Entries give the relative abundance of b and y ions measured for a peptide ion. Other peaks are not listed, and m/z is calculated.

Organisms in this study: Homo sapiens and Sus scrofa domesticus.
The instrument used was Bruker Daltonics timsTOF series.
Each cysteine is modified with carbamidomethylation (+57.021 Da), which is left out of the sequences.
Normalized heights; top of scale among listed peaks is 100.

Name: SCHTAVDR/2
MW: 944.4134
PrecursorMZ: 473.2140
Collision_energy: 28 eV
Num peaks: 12
248.0699 10 b2
290.1459 12 y2
385.1289 20 b3
389.2143 19 y3
460.2514 36 y4
486.1765 11 b4
557.2137 16 b5
561.2991 100 y5
656.2820 7 b6
698.3580 59 y6
771.3090 10 b7
858.3887 1 y7

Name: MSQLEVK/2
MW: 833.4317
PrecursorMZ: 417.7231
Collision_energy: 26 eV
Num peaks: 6
246.1812 100 y2
488.3079 61 y4
589.2650 53 b5
616.3665 59 y5
688.3334 76 b6
703.3985 72 y6

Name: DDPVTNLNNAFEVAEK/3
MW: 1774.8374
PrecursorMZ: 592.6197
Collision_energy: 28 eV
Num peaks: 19
231.0612 74 b2
276.1554 49 y2
328.1139 61 b3
347.1925 100 y3
427.1823 62 b4
446.2609 67 y4
528.2300 69 b5
575.3035 73 y5
642.2729 37 b6
675.3384 90 y12++
722.3719 74 y6
724.8726 89 y13++
755.3570 60 b7
773.3990 60 y14++
793.4091 85 y7
907.4520 58 y8
983.4429 61 b9
1021.4949 64 y9
1248.6219 9 y11

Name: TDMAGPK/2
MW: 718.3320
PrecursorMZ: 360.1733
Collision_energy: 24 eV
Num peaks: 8
217.0819 40 b2
244.1656 42 y2
301.1870 42 y3
348.1224 28 b3
372.2242 67 y4
476.1810 36 b5
503.2646 52 y5
618.2916 100 y6

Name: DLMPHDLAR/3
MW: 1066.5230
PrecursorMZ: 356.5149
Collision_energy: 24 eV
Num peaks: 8
246.1561 19 y2
306.1666 29 y5++
354.6930 28 y6++
359.2401 30 y3
420.2133 24 y7++
474.2671 100 y4
611.3260 25 y5
708.3787 28 y6

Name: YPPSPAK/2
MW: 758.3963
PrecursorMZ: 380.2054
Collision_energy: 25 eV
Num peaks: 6
218.1499 66 y2
315.2027 31 y3
402.2347 23 y4
445.2082 26 b4
499.2875 100 y5
596.3402 39 y6

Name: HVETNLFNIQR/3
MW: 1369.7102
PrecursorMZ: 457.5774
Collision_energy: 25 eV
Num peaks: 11
237.1346 50 b2
303.1775 41 y2
366.1772 35 b3
416.2616 79 y3
467.2249 67 b4
530.3045 59 y4
581.2678 41 b5
677.3729 100 y5
694.3519 67 b6
790.4570 24 y6
955.4632 45 b8

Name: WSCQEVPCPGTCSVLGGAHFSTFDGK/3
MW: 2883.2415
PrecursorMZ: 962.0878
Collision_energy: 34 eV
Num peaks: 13
434.1493 17 b3
562.2620 93 y11++
654.3093 41 y6
691.2504 63 b5
790.3188 60 b6
919.4305 36 y18++
938.4366 41 y8
1047.9722 100 y20++
1097.5065 60 y21++
1123.5167 7 y11
1162.0277 71 y22++
1226.0570 48 y23++
1341.0646 47 b24++

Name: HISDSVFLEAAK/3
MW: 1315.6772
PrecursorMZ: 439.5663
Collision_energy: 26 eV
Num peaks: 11
218.1499 59 y2
251.1503 60 b2
289.1870 78 y3
338.1823 42 b3
418.2296 49 y4
453.2092 89 b4
531.3137 76 y5
540.2413 57 b5
639.3097 100 b6
678.3821 73 y6
786.3781 49 b7

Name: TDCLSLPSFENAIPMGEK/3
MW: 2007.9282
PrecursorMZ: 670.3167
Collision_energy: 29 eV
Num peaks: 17
281.1387 56 y5++
377.1125 45 b3
430.2207 67 y8++
464.2173 32 y4
490.1966 44 b4
561.2701 100 y5
577.2286 31 b5
611.7922 61 y11++
660.3187 49 y12++
674.3542 31 y6
690.3127 36 b6
745.3913 36 y7
760.3767 49 y14++
859.4342 35 y8
874.3975 30 b8
1150.5085 26 b10
1335.5885 37 b12